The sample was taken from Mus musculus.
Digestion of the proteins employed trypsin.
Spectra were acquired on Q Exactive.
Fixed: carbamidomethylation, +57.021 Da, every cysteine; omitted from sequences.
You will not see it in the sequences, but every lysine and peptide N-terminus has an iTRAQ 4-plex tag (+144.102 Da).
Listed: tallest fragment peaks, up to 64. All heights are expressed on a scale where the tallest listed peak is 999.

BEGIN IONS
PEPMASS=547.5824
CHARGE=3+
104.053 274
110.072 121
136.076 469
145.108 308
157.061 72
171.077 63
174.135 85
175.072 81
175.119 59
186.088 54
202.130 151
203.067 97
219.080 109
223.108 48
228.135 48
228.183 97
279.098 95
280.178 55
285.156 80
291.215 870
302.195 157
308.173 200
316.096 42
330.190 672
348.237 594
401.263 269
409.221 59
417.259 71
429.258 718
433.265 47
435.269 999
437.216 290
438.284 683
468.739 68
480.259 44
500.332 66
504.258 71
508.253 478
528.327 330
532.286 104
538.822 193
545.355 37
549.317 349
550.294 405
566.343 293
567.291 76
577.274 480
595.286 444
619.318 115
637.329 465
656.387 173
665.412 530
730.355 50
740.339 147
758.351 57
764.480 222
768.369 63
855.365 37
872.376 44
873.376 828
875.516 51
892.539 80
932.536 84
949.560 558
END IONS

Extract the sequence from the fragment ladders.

Charge 3+ and m/z 547.5824 put the neutral mass of the precursor at 1639.725 Da.

Stepping through the y ions from the C-terminus, beginning from water plus a proton (19.018):
y1 291.215: +272.197 = K(+144.10)
y2 348.237: +57.022 = G
y3 435.269: +87.032 = S
y4 550.294: +115.025 = D
y5 637.329: +87.035 = S
y6 768.369: +131.040 = M
How far from the last y ion to MH+? 872.36 = residues left unassigned

The b series is read from the N-terminus and starts from a proton (1.007):
b1 308.173: +307.166 = Y with the terminal +144.10
b2 437.216: +129.043 = E
b3 508.253: +71.037 = A
b4 595.286: +87.033 = S
b5 758.351: +163.065 = Y
b6 873.376: +115.025 = D

Record: peptide YEASYDMSDSGK, matched; mass 1639.728 Da, calculated.

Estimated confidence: almost certain, 99%
Fragment assignments: imm(M) 104.053 | imm(Y) 136.076 | cleaved tag 145.108 | int. SD-CO 175.072 | int. SD 203.067 | int. MS 219.080 | int. YD 279.098 | a_1 280.178 | y_1 291.215 | b_1 308.173 | y_2 348.237 | a_2 409.221 | y_3-H2O 417.259 | y_3 435.269 | b_2 437.216 | a_3 480.259 | b_3 508.253 | y_4-H2O 532.286 | y_4 550.294 | a_4 567.291 | b_4-H2O 577.274 | b_4 595.286 | y_5-H2O 619.318 | y_5 637.329 | a_5 730.355 | b_5-H2O 740.339 | b_5 758.351 | y_6 768.369 | b_6-H2O 855.365 | b_6 873.376